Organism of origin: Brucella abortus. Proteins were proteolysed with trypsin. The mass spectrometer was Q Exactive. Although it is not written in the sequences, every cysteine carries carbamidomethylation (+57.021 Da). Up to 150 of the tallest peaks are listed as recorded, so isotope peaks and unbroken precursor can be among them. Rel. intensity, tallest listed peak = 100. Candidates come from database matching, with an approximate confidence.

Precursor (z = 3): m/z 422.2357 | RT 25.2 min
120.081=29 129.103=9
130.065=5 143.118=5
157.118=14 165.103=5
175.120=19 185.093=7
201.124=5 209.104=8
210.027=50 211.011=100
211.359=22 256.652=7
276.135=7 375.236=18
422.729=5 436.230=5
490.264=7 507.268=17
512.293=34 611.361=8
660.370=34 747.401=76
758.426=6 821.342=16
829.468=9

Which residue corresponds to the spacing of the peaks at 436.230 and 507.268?
A difference of 71.038 is observed; it matches alanine (A), residue mass 71.037.

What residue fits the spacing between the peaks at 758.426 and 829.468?
Observed 71.042, residue mass 71.037, matched to alanine (A).

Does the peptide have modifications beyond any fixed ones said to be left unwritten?
No, none to report.

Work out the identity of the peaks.
175.120 y1+ +R, 375.236 y3+ +TV, 512.293 y4+ +H, 256.652 y4++, 611.361 y5+ +V, 758.426 y6+ +F, 829.468 y7+ +A, 209.104 b2+ +HA, 436.230 b4+ +VQ, 507.268 b5+ +A, 120.081 immonium F

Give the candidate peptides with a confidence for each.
{"HAVQAFVHTVR": 0.99}

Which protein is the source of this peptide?
Ribitol dehydrogenase (BruAb2_0912, Q576Y5), residues 158 to 168.